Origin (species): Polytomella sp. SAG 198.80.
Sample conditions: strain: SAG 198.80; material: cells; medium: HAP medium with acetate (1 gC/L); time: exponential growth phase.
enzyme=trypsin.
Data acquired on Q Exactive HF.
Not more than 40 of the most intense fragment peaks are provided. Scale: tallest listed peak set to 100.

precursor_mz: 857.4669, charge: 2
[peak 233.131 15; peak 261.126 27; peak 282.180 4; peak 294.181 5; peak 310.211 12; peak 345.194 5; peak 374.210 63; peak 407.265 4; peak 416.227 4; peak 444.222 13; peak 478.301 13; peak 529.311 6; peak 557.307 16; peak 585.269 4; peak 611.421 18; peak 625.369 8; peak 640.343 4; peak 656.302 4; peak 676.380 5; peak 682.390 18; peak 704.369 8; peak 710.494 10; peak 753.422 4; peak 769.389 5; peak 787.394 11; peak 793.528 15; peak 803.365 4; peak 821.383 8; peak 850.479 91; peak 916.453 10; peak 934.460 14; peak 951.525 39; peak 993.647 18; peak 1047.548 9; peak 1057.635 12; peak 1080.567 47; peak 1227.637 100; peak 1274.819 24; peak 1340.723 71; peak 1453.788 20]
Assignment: M(+15.99)LLLFETPAGFALFK (confidence 0.99)
PTMs: oxidation on M1 | Mass error: -1.1 ppm | Explained intensity: 71% | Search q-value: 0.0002 | Source protein: Nop domain-containing protein (PPAR00522_LOCUS10683, A0A7S0YG14) | Precursor neutral mass: 1712.919 Da | Order not fixed by the main ion series: M1-L2, F14-K15
What each peak is:
[peak 233.131 15 "a_2"; peak 261.126 27 "b_2"; peak 282.180 4 "?"; peak 294.181 5 "y_2"; peak 310.211 12 "b_3-CH4SO"; peak 345.194 5 "?"; peak 374.210 63 "b_3"; peak 407.265 4 "y_3"; peak 416.227 4 "?"; peak 444.222 13 "internal-PAGFA"; peak 478.301 13 "y_4"; peak 529.311 6 "?"; peak 557.307 16 "internal-PAGFAL"; peak 585.269 4 "?"; peak 611.421 18 "?"; peak 625.369 8 "y_5"; peak 640.343 4 "?"; peak 656.302 4 "?"; peak 676.380 5 "?"; peak 682.390 18 "y_6"; peak 704.369 8 "?"; peak 710.494 10 "?"; peak 753.422 4 "y_7"; peak 769.389 5 "?"; peak 787.394 11 "?"; peak 793.528 15 "?"; peak 803.365 4 "?"; peak 821.383 8 "?"; peak 850.479 91 "y_8"; peak 916.453 10 "?"; peak 934.460 14 "?"; peak 951.525 39 "y_9"; peak 993.647 18 "?"; peak 1047.548 9 "?"; peak 1057.635 12 "?"; peak 1080.567 47 "y_10"; peak 1227.637 100 "y_11"; peak 1274.819 24 "?"; peak 1340.723 71 "y_12"; peak 1453.788 20 "?"]